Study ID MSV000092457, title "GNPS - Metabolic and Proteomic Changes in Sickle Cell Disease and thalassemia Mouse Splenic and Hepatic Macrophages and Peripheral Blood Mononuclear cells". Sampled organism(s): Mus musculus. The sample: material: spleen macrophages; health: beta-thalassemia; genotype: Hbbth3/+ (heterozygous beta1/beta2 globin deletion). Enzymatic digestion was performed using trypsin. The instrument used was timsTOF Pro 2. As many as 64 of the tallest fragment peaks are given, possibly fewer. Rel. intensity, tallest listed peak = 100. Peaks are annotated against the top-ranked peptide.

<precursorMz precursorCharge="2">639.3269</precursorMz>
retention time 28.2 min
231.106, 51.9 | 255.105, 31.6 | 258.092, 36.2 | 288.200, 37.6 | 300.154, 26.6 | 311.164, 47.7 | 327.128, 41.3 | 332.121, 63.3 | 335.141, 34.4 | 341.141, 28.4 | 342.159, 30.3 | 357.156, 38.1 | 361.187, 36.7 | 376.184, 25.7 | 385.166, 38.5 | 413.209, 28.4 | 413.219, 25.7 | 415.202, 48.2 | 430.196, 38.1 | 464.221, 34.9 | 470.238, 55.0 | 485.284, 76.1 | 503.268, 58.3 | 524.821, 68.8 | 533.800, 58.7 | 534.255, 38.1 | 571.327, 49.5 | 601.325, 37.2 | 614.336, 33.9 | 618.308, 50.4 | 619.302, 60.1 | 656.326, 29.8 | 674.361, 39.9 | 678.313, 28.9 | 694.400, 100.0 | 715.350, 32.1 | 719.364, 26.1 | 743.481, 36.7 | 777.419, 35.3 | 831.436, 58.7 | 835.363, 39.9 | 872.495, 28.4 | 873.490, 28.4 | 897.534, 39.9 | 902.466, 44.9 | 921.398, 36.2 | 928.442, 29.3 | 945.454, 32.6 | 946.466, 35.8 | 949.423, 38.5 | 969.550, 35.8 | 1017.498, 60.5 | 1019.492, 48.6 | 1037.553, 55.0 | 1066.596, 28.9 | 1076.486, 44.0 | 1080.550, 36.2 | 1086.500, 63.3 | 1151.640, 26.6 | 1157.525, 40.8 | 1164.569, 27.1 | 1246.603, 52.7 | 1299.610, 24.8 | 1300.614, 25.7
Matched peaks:
ion	m/z
y3 +HEK	413.219
y4 +G	470.238
y7 +LTF	831.436
y8 +A	902.466
y9 +D	1017.498
y10 +F	1164.569
b3 +LFD	376.184
y5-H2O 2+	300.154
Likeliest peptide: LFDALTFGHEK, highly likely, 90%
Mods: none; Chemical formula: C60H88N14O17; Precursor mass error: -4.6 ppm; Intensity explained: 12%; Order not shown by the fragments: L5-F7, H9-K11